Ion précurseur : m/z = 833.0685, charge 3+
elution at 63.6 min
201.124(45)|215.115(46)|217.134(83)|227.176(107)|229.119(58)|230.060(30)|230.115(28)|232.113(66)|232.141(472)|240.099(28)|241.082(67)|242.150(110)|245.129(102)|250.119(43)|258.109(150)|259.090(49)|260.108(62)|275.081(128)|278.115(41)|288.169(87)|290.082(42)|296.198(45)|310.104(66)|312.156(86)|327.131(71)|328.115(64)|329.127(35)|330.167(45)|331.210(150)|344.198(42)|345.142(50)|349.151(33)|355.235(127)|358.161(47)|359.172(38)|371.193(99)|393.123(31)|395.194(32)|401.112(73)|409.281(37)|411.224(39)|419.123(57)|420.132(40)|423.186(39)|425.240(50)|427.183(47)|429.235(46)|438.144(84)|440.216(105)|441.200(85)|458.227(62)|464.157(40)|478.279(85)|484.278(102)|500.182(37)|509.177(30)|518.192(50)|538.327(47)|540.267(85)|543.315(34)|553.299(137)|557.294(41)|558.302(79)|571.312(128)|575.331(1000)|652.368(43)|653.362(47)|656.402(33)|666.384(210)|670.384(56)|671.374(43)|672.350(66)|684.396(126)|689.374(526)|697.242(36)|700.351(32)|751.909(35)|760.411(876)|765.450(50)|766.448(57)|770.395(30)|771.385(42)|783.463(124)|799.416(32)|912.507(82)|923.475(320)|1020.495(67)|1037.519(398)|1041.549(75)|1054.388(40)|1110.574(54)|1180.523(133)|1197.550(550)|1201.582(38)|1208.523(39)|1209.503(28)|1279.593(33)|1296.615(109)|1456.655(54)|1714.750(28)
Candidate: ILQESIVEEC[+57.0215]VC[+57.0215]NYANPFVGR - 99%
Modifications: carbamidomethylation on C10 and carbamidomethylation on C12 | Elemental formula: C108H169N29O35S2 | Calculated monoisotopic mass: 2496.1777 Da | Matched intensity: 83% | Bonds covered: 18 of 20 | Measured neutral mass: 2496.184 Da
Peaks accounted for:
575.331 → y5
760.411 → y7
1197.550 → y10
689.374 → y6
232.141 → y2
1037.519 → y9
923.475 → y8
666.384 → b6-18
258.109 → int(QE)
331.210 → y3
553.299 → b5-18
1180.523 → y10-17
275.081 → int(C[+57.0215]N)
571.312 → b5
355.235 → b3
684.396 → b6
783.463 → b7
242.150 → int(LQ)
1296.615 → y11
227.176 → b2
484.278 → b4
245.129 → int(PF)
371.193 → int(LQE)
288.169 → y5(2+)
312.156 → int(ESI-18)
478.279 → y4
438.144 → int(C[+57.0215]NY)
217.134 → int(PF-28)
912.507 → b8
558.302 → y5-17
1041.549 → b9
401.112 → int(EEC[+57.0215]-18)
327.131 → int(QES-18)
1020.495 → y9-17
232.113 → int(C[+57.0215]V-28)
672.350 → y6-17
458.227 → int(LQES)
260.108 → int(C[+57.0215]V)
229.119 → int(VE)
419.123 → int(EEC[+57.0215])
1456.655 → y12
765.450 → b7-18
345.142 → int(QES)
518.192 → int(VEEC[+57.0215])
358.161 → int(VEE)
429.235 → int(ESIV)
215.115 → y2-17
201.124 → int(SI)
330.167 → int(ESI)
250.119 → int(NY-28)
344.198 → int(PFV)
290.082 → int(EC[+57.0215])
278.115 → int(NY)
1201.582 → b10
359.172 → int(NPF)
543.315 → a5
349.151 → int(NYA)
1279.593 → y11-17
656.402 → a6
240.099 → int(QE-18)
1714.750 → y14
230.115 → int(QE-28)

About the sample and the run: Origin (species): Galleria mellonella. The study asks whether wax worm (Galleria mellonella larva) saliva and its enzymes oxidize and depolymerize polyethylene. Saliva proteins were profiled by shotgun proteomics, and fractions from size exclusion and ion exchange chromatography were analysed to narrow down candidate oxidases. The sample: material: saliva; time: larva; medium: beeswax. Digest: trypsin. Recorded on Q Exactive HF.